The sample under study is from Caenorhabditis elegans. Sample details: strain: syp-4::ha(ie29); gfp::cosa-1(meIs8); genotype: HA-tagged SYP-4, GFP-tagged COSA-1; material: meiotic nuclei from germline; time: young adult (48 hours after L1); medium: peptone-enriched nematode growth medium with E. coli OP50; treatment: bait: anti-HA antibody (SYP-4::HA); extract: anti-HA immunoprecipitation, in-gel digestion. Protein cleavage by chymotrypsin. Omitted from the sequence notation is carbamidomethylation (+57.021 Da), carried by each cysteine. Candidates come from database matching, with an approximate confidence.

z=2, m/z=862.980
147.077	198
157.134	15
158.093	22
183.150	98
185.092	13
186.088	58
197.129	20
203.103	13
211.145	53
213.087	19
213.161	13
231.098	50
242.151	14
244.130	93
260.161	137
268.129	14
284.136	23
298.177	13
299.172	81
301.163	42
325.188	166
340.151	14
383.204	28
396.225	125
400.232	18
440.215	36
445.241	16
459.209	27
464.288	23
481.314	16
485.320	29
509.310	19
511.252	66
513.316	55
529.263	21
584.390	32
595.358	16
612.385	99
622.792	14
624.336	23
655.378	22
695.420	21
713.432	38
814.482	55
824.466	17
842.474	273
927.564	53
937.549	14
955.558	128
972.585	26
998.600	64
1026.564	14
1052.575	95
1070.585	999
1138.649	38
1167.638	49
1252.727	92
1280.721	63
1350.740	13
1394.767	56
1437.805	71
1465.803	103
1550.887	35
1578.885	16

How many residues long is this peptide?
Peptide length = 16 residues.

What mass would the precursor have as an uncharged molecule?
Take the m/z, subtract 1.00728, multiply what remains by 2, and you get 1723.945 Da.

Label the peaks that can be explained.
* 147.077 = y1 +Q
* 260.161 = y2 +L
* 445.241 = y4 +NA
* 655.378 = y6 +PI
* 301.163 = b3 +GSR
* 400.232 = b4 +V
* 513.316 = b5 +I
* 612.385 = b6 +V
* 713.432 = b7 +T
* 842.474 = b8 +E
* 955.558 = b9 +I
* 1070.585 = b10 +D
* 1167.638 = b11 +P
* 1280.721 = b12 +I
* 1394.767 = b13 +N
* 1465.803 = b14 +A
* 1578.885 = b15 +L
* 242.151 = y2-H2O
* 284.136 = b3-NH3
* 383.204 = b4-NH3
* 595.358 = b6-NH3
* 695.420 = b7-H2O
* 824.466 = b8-H2O
* 937.549 = b9-H2O
* 1052.575 = b10-H2O
* 485.320 = a5
* 584.390 = a6
* 814.482 = a8
* 927.564 = a9
* 1252.727 = a12
* 1437.805 = a14
* 1550.887 = a15
* 158.093 = internal NA-CO
* 183.150 = internal PI-CO
* 185.092 = internal DP-CO
* 186.088 = internal NA
* 203.103 = internal TE-CO
* 211.145 = internal PI
* 213.087 = internal DP
* 213.161 = internal VI
* 231.098 = internal TE
* 299.172 = internal INA
* 325.188 = internal PIN
* 396.225 = internal PINA
* 440.215 = internal DPIN
* 459.209 = internal TEID
* 509.310 = internal PINAL

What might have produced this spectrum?
GSRVIVTEIDPINALQ - 0.99